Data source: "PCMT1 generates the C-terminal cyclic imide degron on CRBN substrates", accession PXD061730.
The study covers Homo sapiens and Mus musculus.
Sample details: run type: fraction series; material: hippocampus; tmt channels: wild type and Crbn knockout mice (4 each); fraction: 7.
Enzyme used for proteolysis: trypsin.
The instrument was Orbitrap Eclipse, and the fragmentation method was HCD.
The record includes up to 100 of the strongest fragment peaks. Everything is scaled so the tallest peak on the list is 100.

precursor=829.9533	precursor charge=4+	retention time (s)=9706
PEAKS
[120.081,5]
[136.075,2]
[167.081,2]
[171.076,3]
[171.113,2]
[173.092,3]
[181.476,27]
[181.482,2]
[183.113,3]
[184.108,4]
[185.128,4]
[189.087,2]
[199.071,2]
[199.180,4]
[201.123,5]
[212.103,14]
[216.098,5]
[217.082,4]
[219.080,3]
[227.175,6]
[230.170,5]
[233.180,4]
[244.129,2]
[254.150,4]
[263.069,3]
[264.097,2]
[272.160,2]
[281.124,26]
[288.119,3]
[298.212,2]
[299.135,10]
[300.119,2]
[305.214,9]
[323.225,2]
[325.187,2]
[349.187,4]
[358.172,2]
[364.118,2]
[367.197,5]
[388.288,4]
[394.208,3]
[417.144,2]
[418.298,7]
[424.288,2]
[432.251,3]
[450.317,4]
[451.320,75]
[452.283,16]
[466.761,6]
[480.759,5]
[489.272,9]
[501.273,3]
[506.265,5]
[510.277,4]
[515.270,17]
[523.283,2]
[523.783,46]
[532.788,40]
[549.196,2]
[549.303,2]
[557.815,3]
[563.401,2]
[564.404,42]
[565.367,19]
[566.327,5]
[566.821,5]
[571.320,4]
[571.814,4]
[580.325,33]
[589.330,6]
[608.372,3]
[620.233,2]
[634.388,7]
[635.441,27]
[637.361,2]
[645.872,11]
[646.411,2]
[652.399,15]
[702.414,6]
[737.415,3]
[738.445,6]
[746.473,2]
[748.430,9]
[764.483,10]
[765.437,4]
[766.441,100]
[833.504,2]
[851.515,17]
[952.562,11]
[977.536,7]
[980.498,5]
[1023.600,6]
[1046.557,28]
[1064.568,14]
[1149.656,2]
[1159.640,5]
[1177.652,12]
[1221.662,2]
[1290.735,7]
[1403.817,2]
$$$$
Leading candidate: [+304.2071]-FISNPNSIILAVTAANTDM[+15.9949]ATSEALK[+304.2071], 99%
Mods: a TMTpro tag on the N-terminus, oxidation on M19 and a TMTpro tag on K26; Chemical formula: C133[13C]14H244N32[15N]4O47S; Mass error: -1.2 ppm; Share of listed intensity explained: 64%; Bond coverage: 16 of 25; Measured neutral mass: 3315.784 Da; Order not shown by the fragments: P5-N6, A11-M19
Ions assigned: 120.08 [immonium F], 171.08 [int(TS-H2O)], 171.11 [int(AV)], 173.09 [int(TA)], 183.11 [int(IS-H2O)], 184.11 [int(NP-CO)], 185.13 [int(LA)], 189.09 [int(TS)], 199.07 [int(TD-H2O)], 199.18 [int(II-CO)], 201.12 [int(IS)], 212.10 [int(NP)], 216.10 [int(NT)], 217.08 [int(TD)], 219.08 [int(M[+15.9949]A)], 227.18 [int(II)], 244.13 [int(TAA)], 254.15 [int(AVT-H2O)], 263.07 [int(DM[+15.9949])], 272.16 [int(AVT)], 281.12 [int(SNP-H2O)], 288.12 [int(SEA)], 298.21 [int(ILA)], 299.14 [int(SNP)], 305.21 [tag ion], 358.17 [int(TAAN)], 364.12 [int(TDM[+15.9949])], 424.29 [a1], 451.32 [y1], 452.28 [b1], 564.40 [y2], 565.37 [b2], 634.39 [b3-H2O], 635.44 [y3], 652.40 [b3], 738.45 [a4], 746.47 [y4-H2O], 748.43 [b4-H2O], 764.48 [y4], 766.44 [b4], 833.50 [y5-H2O], 851.52 [y5], 952.56 [y6], 977.54 [b6], 1023.60 [y7], 1046.56 [b7-H2O], 1064.57 [b7], 1149.66 [a8], 1159.64 [b8-H2O], 1177.65 [b8], 1221.66 [y9-CH4SO], 1290.74 [b9], 1403.82 [b10]